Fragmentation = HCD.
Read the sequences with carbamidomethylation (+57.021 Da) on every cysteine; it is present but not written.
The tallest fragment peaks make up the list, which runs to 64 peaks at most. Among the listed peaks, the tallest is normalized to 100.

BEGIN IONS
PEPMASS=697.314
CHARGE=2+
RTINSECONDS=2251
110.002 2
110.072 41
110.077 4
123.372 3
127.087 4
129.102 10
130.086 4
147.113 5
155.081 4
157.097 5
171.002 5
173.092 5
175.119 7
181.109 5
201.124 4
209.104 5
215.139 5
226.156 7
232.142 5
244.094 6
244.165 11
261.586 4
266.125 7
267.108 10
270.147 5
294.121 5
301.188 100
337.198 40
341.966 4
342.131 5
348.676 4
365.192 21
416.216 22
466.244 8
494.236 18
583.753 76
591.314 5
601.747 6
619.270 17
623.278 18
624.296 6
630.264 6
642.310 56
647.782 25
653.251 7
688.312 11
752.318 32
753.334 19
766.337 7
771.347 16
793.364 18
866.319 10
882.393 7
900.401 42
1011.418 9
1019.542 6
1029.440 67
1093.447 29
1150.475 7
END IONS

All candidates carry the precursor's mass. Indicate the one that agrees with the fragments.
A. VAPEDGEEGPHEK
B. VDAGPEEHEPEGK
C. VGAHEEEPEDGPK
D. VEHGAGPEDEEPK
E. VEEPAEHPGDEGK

C, VGAHEEEPEDGPK. Per candidate, the matched b and y ions number 4 for A, 3 for B, 18 for C, 6 for D and 2 for E.

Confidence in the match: secure
Matched peaks: H immonium = 110.072, int. GP-CO = 127.087, a2 = 129.102, y1-NH3 = 130.086, y1 = 147.113, int. GP = 155.081, b2 = 157.097, int. AH-CO = 181.109, int. AH = 209.104, y2-H2O = 226.156, y2 = 244.165, int. GAH = 266.125, int. HE = 267.108, y3 = 301.188, a4 = 337.198, int. PED = 342.131, b4 = 365.192, y4 = 416.216, a5 = 466.244, b5 = 494.236, y10 2+ = 583.753, y11 2+ = 619.270, b6 = 623.278, y6-H2O = 624.296, y6 = 642.310, y12 2+ = 647.782, p-H2O 2+ = 688.312, b7 = 752.318, y7-H2O = 753.334, y7 = 771.347, y8-H2O = 882.393, y8 = 900.401, y9-H2O = 1011.418, y9 = 1029.440, b10 = 1093.447, b11 = 1150.475